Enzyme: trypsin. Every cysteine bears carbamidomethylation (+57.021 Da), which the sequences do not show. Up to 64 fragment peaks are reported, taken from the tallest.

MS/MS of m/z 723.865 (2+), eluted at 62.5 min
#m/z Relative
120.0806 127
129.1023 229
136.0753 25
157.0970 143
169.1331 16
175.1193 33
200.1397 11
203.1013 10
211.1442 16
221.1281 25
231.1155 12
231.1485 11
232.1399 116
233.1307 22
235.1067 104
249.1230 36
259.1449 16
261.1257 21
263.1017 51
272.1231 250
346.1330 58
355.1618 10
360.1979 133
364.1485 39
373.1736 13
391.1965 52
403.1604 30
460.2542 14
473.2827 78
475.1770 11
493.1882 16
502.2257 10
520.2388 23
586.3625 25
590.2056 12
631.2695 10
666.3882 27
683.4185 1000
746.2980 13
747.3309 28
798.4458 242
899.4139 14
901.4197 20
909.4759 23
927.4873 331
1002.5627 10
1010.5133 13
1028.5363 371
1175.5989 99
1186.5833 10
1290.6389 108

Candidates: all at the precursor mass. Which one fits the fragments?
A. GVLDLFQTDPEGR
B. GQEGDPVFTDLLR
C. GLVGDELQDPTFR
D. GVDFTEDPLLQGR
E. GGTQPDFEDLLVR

D. Count of matched b and y ions: 4 for A, 1 for B, 1 for C, 14 for D and 1 for E.

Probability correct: 99%
Assignments: y1+ at 175.1193, y2+ at 232.1399, y3+ at 360.1979, y4+ at 473.2827, y5+ at 586.3625, y6+ at 683.4185, y7+ at 798.4458, y8+ at 927.4873, y9+ at 1028.5363, y10+ at 1175.5989, y11+ at 1290.6389, b2+ at 157.0970, b3+ at 272.1231, b5+ at 520.2388, y6-NH3+ at 666.3882, y8-H2O+ at 909.4759, b5-H2O+ at 502.2257, b6-H2O+ at 631.2695, b7-H2O+ at 746.2980, a2+ at 129.1023, int(PL) at 211.1442, int(FT-CO) at 221.1281, int(DF-CO) at 235.1067, int(FT) at 249.1230, int(DF) at 263.1017, int(DFT) at 364.1485, int(DFTE) at 493.1882, F immonium at 120.0806